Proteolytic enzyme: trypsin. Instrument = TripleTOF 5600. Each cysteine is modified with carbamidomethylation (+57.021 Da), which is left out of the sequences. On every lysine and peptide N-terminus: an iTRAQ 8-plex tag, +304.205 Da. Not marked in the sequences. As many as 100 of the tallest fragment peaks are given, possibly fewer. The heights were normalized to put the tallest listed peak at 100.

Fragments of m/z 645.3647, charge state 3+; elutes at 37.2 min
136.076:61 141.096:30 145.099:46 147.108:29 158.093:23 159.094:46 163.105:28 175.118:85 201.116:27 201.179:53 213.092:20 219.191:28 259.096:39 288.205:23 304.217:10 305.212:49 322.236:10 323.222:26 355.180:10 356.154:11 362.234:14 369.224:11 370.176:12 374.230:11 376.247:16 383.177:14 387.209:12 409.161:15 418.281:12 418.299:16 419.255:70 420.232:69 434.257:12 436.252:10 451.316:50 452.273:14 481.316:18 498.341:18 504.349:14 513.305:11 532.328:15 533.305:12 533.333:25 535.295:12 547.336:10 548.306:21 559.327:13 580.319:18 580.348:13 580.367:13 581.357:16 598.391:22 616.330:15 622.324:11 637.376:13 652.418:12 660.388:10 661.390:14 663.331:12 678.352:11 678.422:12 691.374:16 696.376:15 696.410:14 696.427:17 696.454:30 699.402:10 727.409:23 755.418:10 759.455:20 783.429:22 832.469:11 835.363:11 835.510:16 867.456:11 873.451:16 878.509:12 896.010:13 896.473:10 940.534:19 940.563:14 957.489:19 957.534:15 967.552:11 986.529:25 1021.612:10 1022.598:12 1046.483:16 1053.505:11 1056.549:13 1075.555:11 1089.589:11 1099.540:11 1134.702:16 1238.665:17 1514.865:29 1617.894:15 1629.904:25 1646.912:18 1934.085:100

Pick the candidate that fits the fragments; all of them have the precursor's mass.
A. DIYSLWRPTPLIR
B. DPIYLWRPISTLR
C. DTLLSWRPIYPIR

Pick A, DIYSLWRPTPLIR.

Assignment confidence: very strong
Peak annotations:
136.076  immonium Y
158.093  y1-NH3
159.094  immonium W
175.118  y1
288.205  y2
305.212  whole tag
420.232  b1
481.316  y4-NH3
498.341  y4
533.333  b2
678.422  y6-H2O
696.376  b3
696.454  y6
755.418  a4
783.429  b4
835.510  y7-NH3
878.509  b5-H2O
1021.612  y8-NH3
1238.665  b7
1514.865  y12
1629.904  b11-NH3
1646.912  b11